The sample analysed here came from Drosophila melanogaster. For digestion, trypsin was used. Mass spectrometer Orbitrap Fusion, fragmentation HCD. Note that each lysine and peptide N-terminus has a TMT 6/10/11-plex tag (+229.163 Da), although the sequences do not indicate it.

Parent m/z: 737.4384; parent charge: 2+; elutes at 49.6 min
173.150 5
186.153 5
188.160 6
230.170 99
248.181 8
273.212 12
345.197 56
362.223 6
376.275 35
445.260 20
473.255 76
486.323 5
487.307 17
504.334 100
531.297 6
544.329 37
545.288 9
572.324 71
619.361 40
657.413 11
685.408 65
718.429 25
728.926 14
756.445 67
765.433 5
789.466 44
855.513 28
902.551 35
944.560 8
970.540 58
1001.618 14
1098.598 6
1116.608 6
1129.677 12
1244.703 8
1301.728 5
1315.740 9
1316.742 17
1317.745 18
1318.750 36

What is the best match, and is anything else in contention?
DQVLAVDQK
Est. probability: 99%

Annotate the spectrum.
  504.334 y(2)
  230.170 whole tag
  473.255 b(2)
  572.324 b(3)
  756.445 b(5)
  685.408 b(4)
  970.540 b(7)
  345.197 b(1)
  789.466 y(5)
  619.361 y(3)
  544.329 a(3)
  376.275 y(1)
  902.551 y(6)
  855.513 b(6)
  718.429 y(4)
  445.260 a(2)
  487.307 y(2)-17
  728.926 parent-17^2
  1001.618 y(7)
  1129.677 y(8)
  657.413 a(4)
  1098.598 b(8)
  486.323 y(2)-18

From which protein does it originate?
Transcription factor BTF3 (uncNacbeta, Q9VPR2), residues 267 to 275.

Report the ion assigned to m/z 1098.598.
Peak at m/z 1098.598, assigned b(8): the first 8 residues (DQVLAVDQ), charge 1+.

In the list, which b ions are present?
b1, b2, b3, b4, b5, b6, b7 and b8.